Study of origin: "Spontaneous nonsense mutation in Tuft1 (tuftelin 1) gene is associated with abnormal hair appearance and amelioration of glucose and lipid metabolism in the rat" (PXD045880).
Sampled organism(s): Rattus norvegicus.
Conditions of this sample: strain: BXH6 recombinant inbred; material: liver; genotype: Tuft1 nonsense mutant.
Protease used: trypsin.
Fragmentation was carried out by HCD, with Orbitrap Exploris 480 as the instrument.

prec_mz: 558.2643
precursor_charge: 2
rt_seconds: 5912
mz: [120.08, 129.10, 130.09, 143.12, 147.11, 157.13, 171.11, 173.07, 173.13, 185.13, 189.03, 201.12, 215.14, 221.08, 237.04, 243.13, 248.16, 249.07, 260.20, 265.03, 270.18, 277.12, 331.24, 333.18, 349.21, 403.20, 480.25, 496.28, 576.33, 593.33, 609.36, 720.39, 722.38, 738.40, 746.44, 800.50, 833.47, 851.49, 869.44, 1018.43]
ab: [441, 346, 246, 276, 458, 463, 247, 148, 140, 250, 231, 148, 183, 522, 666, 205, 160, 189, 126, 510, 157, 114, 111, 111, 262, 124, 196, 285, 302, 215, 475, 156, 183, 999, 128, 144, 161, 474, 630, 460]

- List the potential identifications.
  DC[Methylthio]IELFTTK (almost certain)

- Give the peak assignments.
  immonium F 120.08
y(1)-H2O 129.10
y(1)-NH3 130.09
y(1) 147.11
int(IE-CO) 215.14
a(2) 237.04
int(IE) 243.13
y(2) 248.16
b(2) 265.03
y(3) 349.21
y(4) 496.28
y(5) 609.36
y(6)-H2O 720.39
y(6) 738.40
y(7)-H2O 833.47
y(7) 851.49
Probably co-isolated: VC[Methylthio]FELFADK/2 at m/z 559.26, with b(2) 249.07, y(3) 333.18, y(4) 480.25, y(5) 593.33, y(6) 722.38, y(7) 869.44